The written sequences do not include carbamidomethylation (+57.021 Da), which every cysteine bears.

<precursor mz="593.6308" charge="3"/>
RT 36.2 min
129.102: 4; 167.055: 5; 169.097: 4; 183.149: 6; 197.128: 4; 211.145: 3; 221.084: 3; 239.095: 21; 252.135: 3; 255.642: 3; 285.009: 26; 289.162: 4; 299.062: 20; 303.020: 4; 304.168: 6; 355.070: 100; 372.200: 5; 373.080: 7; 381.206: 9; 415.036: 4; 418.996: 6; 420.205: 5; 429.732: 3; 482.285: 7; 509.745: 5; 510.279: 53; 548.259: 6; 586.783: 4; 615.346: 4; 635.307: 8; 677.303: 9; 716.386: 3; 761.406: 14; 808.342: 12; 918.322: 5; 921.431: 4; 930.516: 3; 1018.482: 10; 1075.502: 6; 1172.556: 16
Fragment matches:
  289.16 y3
  420.21 y4
  548.26 y5
  677.30 y6
  808.34 y7
  921.43 y8
  1018.48 y9
  509.75 y9++
  1075.50 y10
  1172.56 y11
  586.78 y11++
  635.31 y12++
  510.28 b6
  255.64 b6++
  304.17 b7++
  761.41 b9
  381.21 b9++
  429.73 b10++
  372.20 b9-H2O++
  482.29 a6
  183.15 int(PL-CO)
  211.15 int(PL)
  252.14 int(GPP)
Potential peptides:
1. R(+28.03)GGPGGPPGPLMEQMGGR	more likely than not, 80%
Measured neutral mass: 1777.871 Da

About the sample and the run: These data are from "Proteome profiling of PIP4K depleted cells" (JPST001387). The analysed material came from Homo sapiens. For digestion, trypsin was used. Source instrument: Q Exactive.